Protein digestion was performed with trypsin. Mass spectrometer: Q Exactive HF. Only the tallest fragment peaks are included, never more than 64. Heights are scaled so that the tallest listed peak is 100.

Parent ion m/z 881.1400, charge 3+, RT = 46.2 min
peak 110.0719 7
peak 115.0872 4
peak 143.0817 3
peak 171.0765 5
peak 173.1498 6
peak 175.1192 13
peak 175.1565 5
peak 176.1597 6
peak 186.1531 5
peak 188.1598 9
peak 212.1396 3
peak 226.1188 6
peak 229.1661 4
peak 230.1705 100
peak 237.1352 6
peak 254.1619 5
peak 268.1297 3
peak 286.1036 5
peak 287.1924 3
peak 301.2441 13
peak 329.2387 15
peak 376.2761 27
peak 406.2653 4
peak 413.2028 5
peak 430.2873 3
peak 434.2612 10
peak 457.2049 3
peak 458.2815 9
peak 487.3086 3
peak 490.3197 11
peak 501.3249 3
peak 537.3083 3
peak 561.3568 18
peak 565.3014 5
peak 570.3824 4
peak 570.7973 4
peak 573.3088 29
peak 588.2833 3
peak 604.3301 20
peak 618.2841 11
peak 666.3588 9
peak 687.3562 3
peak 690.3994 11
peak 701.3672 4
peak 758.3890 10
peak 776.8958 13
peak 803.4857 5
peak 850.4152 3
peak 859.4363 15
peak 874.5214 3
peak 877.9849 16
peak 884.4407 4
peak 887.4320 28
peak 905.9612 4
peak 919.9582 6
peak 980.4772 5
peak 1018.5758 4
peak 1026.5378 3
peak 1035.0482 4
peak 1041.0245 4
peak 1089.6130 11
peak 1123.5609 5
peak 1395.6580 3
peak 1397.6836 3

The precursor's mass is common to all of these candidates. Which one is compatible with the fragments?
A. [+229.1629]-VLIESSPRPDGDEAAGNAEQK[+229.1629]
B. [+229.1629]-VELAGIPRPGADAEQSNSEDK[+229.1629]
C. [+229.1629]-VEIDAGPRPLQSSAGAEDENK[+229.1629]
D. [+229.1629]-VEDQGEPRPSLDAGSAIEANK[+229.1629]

D, [+229.1629]-VEDQGEPRPSLDAGSAIEANK[+229.1629].

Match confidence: very high, 99%
Assignments:
mz,ion
230.1705,cleaved tag
573.3088,b3
887.4320,b6
376.2761,y1
561.3568,y3
877.9849,y15^2
859.4363,a6
329.2387,b1
301.2441,a1
776.8958,b12^2
490.3197,y2
1089.6130,y9
690.3994,y4
758.3890,b5
458.2815,b2
666.3588,PRPSLD internal
919.9582,b16^2
803.4857,y5
1123.5609,b8-NH3
413.2028,PSLD internal
254.1619,PR internal
884.4407,b15^2
1018.5758,y8
570.7973,b8^2
1035.0482,y18^2
1041.0245,b18^2
701.3672,b4
874.5214,y6
430.2873,a2
1026.5378,y18-NH3^2
Probable co-eluting peptide: [+229.1629]-DDQVYPMNPPK[+229.1629] (2+, m/z 881.47): y3 570.3824, b3 588.2833, b4 687.3562, b5 850.4152